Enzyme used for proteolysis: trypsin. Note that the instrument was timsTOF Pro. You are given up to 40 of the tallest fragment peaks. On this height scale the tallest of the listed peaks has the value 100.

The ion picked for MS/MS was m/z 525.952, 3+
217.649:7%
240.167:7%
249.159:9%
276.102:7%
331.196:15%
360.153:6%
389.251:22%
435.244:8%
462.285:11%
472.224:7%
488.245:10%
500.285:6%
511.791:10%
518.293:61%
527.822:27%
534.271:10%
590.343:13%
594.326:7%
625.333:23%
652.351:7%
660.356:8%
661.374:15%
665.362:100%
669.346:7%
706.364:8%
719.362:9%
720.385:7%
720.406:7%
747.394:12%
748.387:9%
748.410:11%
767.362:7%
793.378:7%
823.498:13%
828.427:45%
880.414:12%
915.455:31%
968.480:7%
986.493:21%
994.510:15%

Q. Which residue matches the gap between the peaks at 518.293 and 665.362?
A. Peak-to-peak difference 147.069; matches phenylalanine (F), residue mass 147.068.

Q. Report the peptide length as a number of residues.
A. 13 residues.

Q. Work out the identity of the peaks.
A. 389.25 (y3 +TLR) | 518.29 (y4 +E) | 665.36 (y5 +F) | 828.43 (y6 +Y) | 915.46 (y7 +S) | 986.49 (y8 +A) | 462.29 (b4) | 590.34 (b5 +Q) | 661.37 (b6 +A) | 331.20 (b6 2+) | 748.41 (b7 +S) | 500.29 (y4-H2O) | 968.48 (y8-H2O)

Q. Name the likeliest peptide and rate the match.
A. HKPVQASYFETLR
Confidence: high